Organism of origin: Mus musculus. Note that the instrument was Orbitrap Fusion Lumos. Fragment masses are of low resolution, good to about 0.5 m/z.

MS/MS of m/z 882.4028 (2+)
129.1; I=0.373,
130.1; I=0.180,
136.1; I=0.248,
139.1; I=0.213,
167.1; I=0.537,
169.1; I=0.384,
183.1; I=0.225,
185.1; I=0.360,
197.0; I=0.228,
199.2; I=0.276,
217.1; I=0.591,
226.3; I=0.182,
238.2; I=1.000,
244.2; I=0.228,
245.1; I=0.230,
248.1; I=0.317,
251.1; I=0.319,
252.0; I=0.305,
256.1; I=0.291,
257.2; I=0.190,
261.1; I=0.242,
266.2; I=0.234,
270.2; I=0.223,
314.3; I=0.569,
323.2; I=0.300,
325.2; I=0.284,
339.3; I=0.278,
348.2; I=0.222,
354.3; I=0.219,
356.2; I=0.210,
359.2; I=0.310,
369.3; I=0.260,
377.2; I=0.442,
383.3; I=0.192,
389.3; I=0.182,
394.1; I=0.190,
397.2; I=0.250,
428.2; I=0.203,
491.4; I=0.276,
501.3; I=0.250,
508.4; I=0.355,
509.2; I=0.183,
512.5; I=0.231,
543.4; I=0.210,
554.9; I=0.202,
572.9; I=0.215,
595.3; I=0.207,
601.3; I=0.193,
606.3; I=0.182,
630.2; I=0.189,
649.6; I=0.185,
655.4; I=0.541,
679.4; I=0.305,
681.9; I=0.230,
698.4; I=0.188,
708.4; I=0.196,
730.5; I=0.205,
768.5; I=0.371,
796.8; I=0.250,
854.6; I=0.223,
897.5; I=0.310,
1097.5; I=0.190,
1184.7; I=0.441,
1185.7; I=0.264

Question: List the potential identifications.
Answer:
- MLS(ph)PASSLELFMETK (prob. 0.99)

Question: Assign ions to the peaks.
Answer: y2 at 248.1 | y3 at 377.2 | y4 at 508.4 | y5 at 655.4 | y6 at 768.5 | y7 at 897.5 | y9 at 1097.5 | y10 at 1184.7 | b2 at 245.1 | y3-H2O at 359.2 | b3-H3PO4 at 314.3 | a2 at 217.1 | y10 isotope at 1185.7

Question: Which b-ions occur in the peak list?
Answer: b2.

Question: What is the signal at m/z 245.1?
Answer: At m/z 245.1: b2, corresponding to the first 2 residues (ML), charge 1+.

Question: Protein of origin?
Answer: Transcription factor HIVEP2 (Hivep2, Q3UHF7), residues 1429 to 1443.